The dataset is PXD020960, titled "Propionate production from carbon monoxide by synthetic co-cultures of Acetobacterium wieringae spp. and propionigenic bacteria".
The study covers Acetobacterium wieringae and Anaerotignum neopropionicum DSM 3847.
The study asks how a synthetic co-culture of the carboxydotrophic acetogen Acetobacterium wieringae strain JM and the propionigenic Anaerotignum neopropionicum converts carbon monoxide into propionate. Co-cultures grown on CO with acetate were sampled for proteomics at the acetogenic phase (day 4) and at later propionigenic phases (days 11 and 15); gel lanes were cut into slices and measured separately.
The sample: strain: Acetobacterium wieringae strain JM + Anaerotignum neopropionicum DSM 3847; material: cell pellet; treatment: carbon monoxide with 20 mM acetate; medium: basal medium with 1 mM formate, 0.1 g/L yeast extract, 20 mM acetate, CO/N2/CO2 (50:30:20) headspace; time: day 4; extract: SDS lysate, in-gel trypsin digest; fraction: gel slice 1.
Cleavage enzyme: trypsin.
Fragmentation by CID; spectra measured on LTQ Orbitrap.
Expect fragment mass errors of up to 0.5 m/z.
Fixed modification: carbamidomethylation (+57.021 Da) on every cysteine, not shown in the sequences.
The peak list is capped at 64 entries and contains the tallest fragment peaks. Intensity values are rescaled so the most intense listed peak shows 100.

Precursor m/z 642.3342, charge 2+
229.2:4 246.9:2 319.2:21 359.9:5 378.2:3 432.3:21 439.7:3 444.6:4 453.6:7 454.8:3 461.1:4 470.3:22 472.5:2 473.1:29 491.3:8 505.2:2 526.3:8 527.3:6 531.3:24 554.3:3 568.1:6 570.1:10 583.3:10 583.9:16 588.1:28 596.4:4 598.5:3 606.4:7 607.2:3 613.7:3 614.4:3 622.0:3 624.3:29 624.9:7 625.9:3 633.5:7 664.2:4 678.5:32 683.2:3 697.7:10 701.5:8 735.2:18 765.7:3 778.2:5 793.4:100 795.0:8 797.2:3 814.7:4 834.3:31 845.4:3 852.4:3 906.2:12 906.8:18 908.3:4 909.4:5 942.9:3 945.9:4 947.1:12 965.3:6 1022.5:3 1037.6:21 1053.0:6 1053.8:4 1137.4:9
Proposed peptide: ETFIDFVLGDK (prob. 0.99)
PTMs: none
Monoisotopic mass: 1282.6445 Da
Precursor error: +7.3 ppm
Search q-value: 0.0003
Neutral mass: 1282.654 Da
Stretches of unproven order: E1-F3
Annotated peaks: y7+ = 793.4; y6+ = 678.5; b7-H2O+ = 834.3; b4-H2O+ = 473.1; b5-H2O+ = 588.1; y5+ = 531.3; y3+ = 319.2; y4+ = 432.3; b6-H2O+ = 735.2; b10+ = 1137.4; b4+ = 491.3; b5+ = 606.4; b9+ = 1022.5; b7+ = 852.4; b3+ = 378.2